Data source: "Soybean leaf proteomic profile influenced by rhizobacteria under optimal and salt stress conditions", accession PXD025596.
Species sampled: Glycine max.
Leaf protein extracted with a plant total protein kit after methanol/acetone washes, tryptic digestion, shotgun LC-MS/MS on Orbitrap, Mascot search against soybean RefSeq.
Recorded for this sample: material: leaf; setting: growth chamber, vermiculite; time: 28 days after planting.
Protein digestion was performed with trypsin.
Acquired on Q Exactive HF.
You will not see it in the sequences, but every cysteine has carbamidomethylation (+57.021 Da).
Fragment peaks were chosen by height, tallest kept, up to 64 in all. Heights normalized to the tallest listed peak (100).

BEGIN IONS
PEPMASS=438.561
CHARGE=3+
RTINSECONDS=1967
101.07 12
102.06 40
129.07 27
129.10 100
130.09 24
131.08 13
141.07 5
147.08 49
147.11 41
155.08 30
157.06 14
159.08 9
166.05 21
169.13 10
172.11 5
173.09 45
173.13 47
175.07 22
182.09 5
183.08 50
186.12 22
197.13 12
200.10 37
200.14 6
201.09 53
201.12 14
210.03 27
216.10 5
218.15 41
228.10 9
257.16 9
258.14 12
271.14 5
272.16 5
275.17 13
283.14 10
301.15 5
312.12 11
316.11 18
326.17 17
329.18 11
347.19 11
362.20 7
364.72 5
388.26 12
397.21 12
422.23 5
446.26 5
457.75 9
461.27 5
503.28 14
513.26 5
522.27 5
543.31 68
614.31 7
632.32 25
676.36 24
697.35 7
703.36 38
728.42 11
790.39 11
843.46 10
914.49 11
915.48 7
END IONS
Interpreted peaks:
  147.11 y1+
  218.15 y2+
  347.19 y3+
  446.26 y4+
  543.31 y5+
  272.16 y5++
  728.42 y7+
  364.72 y7++
  843.46 y8+
  422.23 y8++
  914.49 y9+
  457.75 y9++
  522.27 y10++
  200.10 b2+
  271.14 b3+
  129.10 y1-H2O+
  130.09 y1-NH3+
  200.14 y2-H2O+
  201.12 y2-NH3+
  329.18 y3-H2O+
  513.26 y10-H2O++
  182.09 b2-H2O+
  183.08 b2-NH3+
  172.11 a2+
  301.15 int DGK
  316.11 int EAD
  326.17 int PVE
  397.21 int PVEA
  101.07 immonium Q
  102.06 immonium E
Candidate: AQAEADGKPVEAK
Confidence: confident
Competing matches: none
Modified residues: none
Backbone bonds with an ion: 10 of 12
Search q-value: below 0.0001
Precursor neutral mass: 1312.661 Da
Probably co-isolated: SSAEDLQK (2+, m/z 439.22): b2+ 175.07, y2+ 275.17, y3+ 388.26, y4+ 503.28, y5+ 632.32, y6+ 703.36, y7+ 790.39